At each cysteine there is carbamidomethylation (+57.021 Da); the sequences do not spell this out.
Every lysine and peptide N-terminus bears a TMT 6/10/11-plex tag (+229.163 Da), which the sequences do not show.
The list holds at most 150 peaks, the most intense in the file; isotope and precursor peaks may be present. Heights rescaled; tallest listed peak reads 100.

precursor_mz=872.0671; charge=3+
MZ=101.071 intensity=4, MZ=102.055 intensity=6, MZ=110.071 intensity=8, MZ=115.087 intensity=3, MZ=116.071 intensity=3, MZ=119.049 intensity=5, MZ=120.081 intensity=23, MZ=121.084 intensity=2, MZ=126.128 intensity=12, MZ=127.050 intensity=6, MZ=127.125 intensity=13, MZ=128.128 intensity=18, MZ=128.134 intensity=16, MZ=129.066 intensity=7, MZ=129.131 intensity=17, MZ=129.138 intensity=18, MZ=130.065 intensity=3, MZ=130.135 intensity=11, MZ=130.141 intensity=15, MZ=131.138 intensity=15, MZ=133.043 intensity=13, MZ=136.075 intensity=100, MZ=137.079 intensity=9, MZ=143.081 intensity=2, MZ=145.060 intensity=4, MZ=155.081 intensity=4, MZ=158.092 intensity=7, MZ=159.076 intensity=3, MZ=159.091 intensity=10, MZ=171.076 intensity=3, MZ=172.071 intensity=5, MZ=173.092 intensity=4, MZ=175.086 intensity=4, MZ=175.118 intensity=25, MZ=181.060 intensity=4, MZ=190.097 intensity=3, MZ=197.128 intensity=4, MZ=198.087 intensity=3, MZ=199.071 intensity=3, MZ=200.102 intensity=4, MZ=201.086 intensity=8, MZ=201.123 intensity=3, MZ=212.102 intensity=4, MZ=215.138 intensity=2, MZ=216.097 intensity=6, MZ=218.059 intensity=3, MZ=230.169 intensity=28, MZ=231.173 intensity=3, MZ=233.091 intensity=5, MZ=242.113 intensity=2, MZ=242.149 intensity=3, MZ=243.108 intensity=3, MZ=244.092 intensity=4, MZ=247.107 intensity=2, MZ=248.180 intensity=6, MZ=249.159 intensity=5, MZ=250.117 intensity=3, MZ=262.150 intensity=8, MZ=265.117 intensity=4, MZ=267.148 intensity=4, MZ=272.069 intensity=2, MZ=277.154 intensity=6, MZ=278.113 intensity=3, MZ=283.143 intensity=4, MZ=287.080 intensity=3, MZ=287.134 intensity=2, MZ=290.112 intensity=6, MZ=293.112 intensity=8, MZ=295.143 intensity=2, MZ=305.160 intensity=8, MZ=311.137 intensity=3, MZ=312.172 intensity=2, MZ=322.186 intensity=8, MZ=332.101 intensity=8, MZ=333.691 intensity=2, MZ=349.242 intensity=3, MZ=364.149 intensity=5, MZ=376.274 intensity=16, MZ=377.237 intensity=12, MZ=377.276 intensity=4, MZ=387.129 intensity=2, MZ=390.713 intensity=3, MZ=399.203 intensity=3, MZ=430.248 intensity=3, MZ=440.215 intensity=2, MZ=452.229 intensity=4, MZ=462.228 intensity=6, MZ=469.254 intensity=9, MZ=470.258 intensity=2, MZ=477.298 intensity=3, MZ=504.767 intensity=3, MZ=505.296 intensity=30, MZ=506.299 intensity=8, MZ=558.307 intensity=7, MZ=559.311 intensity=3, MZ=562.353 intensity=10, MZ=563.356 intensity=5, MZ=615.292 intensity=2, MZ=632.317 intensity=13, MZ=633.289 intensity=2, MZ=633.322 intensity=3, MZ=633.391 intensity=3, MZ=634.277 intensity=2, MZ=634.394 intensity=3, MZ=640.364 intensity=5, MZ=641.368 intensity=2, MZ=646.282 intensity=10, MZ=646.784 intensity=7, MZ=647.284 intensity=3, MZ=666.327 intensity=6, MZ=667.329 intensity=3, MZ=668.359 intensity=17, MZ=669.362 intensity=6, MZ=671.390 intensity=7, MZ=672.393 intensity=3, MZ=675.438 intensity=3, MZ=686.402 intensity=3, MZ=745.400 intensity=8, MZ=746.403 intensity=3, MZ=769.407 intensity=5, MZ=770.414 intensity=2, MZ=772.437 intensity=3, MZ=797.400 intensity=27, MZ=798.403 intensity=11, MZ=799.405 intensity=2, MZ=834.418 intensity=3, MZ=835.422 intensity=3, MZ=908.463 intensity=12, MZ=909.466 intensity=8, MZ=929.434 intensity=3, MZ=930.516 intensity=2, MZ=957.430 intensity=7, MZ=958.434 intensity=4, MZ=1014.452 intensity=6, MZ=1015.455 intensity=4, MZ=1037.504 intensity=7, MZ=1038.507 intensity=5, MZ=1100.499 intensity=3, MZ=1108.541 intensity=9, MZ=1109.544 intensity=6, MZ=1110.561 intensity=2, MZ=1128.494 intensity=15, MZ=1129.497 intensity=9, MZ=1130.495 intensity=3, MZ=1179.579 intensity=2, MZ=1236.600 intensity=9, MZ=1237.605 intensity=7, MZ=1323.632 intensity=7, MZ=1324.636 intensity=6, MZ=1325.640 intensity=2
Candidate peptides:
- FQYECGNYSGAAEYLYFFR	99%
Modifications: only the fixed ones
Monoisotopic mass: 2613.1838 Da
Explained intensity: 76%
Bond coverage: 18 of 18
Protein match: Eukaryotic translation initiation factor 3 subunit E (Eif3e, P60229)
Position in protein: 137-155
Protein's organism: Mus musculus
Measured neutral mass: 2613.179 Da
Residues whose order the peaks leave open: none
Fragment annotation: 101.071 -> immonium Q | 102.055 -> immonium E | 115.087 -> internal AA-CO | 120.081 -> immonium F | 121.084 -> immonium F+i | 126.128 -> reporter ion | 127.050 -> internal SG-H2O | 127.125 -> reporter ion | 128.128 -> reporter ion | 128.134 -> reporter ion | 129.066 -> internal GA | 129.131 -> reporter ion | 129.138 -> reporter ion | 130.135 -> reporter ion | 130.141 -> reporter ion | 131.138 -> reporter ion | 133.043 -> immonium C(cam) | 136.075 -> immonium Y | 137.079 -> immonium Y+i | 143.081 -> internal AA | 145.060 -> internal SG | 158.092 -> y(1)-NH3 | 172.071 -> internal GN | 173.092 -> internal AE-CO | 175.118 -> y(1) | 198.087 -> internal SGA-H2O | 200.102 -> internal GAA | 201.086 -> internal AE | 216.097 -> internal SGA | 218.059 -> internal CG | 230.169 -> whole tag | 231.173 -> whole tag+i | 249.159 -> internal YL-CO | 250.117 -> internal NY-CO | 265.117 -> internal YE-CO | 267.148 -> internal FF-CO | 277.154 -> internal YL | 278.113 -> internal NY | 283.143 -> internal YF-CO | 287.134 -> internal SGAA | 293.112 -> internal YE | 295.143 -> internal FF | 305.160 -> y(2)-NH3 | 311.137 -> internal YF | 322.186 -> y(2) | 332.101 -> internal CGN | 349.242 -> a(1) | 364.149 -> internal AEY | 377.237 -> b(1) | 440.215 -> internal YLY | 452.229 -> y(3)-NH3 | 469.254 -> y(3) | 470.258 -> y(3)+i | 477.298 -> a(2) | 505.296 -> b(2) | 506.299 -> b(2)+i | 615.292 -> y(4)-NH3 | 632.317 -> y(4) | 633.322 -> y(4)+i | 640.364 -> a(3) | 641.368 -> a(3)+i | 668.359 -> b(3) | 669.362 -> b(3)+i | 745.400 -> y(5) | 746.403 -> y(5)+i | 769.407 -> a(4) | 770.414 -> a(4)+i | 797.400 -> b(4) | 798.403 -> b(4)+i | 799.405 -> b(4)+2i | 908.463 -> y(6) | 909.466 -> y(6)+i | 929.434 -> a(5) | 957.430 -> b(5) | 958.434 -> b(5)+i | 1014.452 -> b(6) | 1015.455 -> b(6)+i | 1037.504 -> y(7) | 1038.507 -> y(7)+i | 1100.499 -> a(7) | 1108.541 -> y(8) | 1109.544 -> y(8)+i | 1128.494 -> b(7) | 1129.497 -> b(7)+i | 1130.495 -> b(7)+2i | 1179.579 -> y(9) | 1236.600 -> y(10) | 1237.605 -> y(10)+i | 1323.632 -> y(11) | 1324.636 -> y(11)+i | 1325.640 -> y(11)+2i

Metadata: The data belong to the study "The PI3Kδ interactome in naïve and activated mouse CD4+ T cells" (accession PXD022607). The sample was taken from Mus musculus. Experimental condition: material: CD4+ T cell blasts; extract: streptavidin affinity purification; mixed: p110δ-AviTag vs control pull-down, unstimulated vs TCR-stimulated. The peptides come from proteins digested with trypsin. Measured on Q Exactive Plus (HCD).